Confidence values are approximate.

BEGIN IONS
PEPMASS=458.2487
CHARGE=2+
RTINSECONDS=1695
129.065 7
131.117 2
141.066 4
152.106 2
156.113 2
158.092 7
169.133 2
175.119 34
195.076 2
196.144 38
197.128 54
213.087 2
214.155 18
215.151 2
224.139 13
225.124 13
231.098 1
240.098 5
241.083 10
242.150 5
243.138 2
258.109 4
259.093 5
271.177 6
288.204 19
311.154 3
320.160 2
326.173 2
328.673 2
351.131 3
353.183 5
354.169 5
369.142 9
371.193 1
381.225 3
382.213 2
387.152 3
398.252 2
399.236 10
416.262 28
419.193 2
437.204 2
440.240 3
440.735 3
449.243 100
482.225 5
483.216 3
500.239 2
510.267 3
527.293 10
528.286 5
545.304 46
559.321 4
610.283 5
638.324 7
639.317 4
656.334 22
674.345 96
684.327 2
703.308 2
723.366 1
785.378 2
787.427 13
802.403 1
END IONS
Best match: QLEEQLR - 99%
PTMs: none | Elemental formula: C38H66N12O14 | Error: +0.8 ppm | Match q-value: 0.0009 | Measured neutral mass: 914.483 Da | Order not fixed by the main ion series: none
Marked peaks:
158.09: y1-17
175.12: y1
214.16: a2
224.14: b2-18
225.12: b2-17
231.10: int EE-28
240.10: int EQ-18
241.08: int EE-18
242.15: b2
258.11: int EQ
259.09: int EE
271.18: y2-17
288.20: y2
328.67: y5-18^2
353.18: b3-18
354.17: b3-17
369.14: int EEQ-18
371.19: b3
387.15: int EEQ
398.25: y3-18
399.24: y3-17
416.26: y3
449.24: precursor-18^2
482.23: b4-18
500.24: b4
527.29: y4-18
545.30: y4
610.28: b5-18
656.33: y5-18
674.35: y5
723.37: b6-18
787.43: y6

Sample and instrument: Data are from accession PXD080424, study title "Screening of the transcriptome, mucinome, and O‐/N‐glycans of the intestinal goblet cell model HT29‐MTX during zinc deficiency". Organism(s): Homo sapiens. Digestion of the proteins employed trypsin. For these measurements the instrument was Orbitrap Eclipse and fragmentation was done by HCD.